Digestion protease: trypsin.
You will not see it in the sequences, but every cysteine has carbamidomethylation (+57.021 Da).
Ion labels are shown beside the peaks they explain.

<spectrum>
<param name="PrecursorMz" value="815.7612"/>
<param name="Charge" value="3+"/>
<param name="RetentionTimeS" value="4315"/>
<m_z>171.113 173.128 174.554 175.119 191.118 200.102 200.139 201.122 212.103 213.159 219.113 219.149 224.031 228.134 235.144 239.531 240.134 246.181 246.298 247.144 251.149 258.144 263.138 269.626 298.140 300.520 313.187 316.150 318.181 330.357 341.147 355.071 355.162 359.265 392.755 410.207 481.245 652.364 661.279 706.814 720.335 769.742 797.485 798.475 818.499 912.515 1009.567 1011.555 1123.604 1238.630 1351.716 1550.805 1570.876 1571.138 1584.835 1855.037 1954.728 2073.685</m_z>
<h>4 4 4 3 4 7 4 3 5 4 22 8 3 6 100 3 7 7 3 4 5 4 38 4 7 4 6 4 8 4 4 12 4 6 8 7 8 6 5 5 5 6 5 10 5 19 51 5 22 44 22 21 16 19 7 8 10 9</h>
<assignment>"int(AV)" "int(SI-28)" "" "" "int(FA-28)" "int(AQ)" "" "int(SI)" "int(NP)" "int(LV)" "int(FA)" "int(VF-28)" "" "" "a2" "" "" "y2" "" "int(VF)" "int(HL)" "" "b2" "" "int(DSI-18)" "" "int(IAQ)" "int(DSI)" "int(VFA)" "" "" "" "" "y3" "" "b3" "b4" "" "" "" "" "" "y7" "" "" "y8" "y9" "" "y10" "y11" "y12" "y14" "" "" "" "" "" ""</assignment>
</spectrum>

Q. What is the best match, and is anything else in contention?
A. YVFAVDSIAQLDNPDTLSHLVK
Confidence in the match: 99%

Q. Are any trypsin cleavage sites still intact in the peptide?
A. None were missed.

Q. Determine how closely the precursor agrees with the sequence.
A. Calculated m/z: 815.7602; error: +1.2 ppm.

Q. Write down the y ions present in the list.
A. y2, y3, y7, y8, y9, y10, y11, y12 and y14.

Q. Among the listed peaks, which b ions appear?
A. b2, b3 and b4.